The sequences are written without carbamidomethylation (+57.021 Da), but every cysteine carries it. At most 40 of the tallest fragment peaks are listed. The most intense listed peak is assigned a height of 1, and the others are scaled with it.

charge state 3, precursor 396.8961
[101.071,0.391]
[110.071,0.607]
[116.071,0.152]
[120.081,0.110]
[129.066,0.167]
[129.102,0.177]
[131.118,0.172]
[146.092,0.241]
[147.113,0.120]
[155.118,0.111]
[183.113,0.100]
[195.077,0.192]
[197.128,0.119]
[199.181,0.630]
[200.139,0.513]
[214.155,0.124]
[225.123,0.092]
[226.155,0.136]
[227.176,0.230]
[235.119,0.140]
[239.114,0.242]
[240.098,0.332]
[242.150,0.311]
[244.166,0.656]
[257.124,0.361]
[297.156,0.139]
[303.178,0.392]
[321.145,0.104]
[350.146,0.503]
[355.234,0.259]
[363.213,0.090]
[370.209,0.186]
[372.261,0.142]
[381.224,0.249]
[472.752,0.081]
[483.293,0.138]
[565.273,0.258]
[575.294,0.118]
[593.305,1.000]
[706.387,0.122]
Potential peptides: {"ILQQIPDHPK": "high"}
Error: +0.2 ppm | Explained intensity: 66% | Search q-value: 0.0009 | Protein match: Desmocollin-1 (DSC1, Q08554) | Position in protein: 283-292 | Protein's organism: Homo sapiens | Residues whose order the peaks leave open: P6-D7
Assigned peaks: 593.305: y5, 244.166: y2, 199.181: a2, 110.071: immonium H, 350.146: internal PDH, 101.071: immonium Q, 257.124: internal QQ, 242.150: internal LQ, 355.234: b3, 381.224: y3, 227.176: b2, 370.209: internal LQQ, 129.102: y1-H2O, 235.119: internal HP, 297.156: y5++, 483.293: b4, 226.155: y2-H2O, 214.155: internal LQ-CO, 706.387: y6, 147.113: y1, 575.294: y5-H2O, 363.213: y3-H2O, 472.752: y8-H2O++

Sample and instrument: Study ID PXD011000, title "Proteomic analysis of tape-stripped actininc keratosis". Sampled organism(s): Homo sapiens. Sample details: material: skin stratum corneum (tape strip); clinical group: normal skin. Enzymatic digestion was performed using trypsin. Peptides were fragmented with HCD and the spectra were recorded on Q Exactive.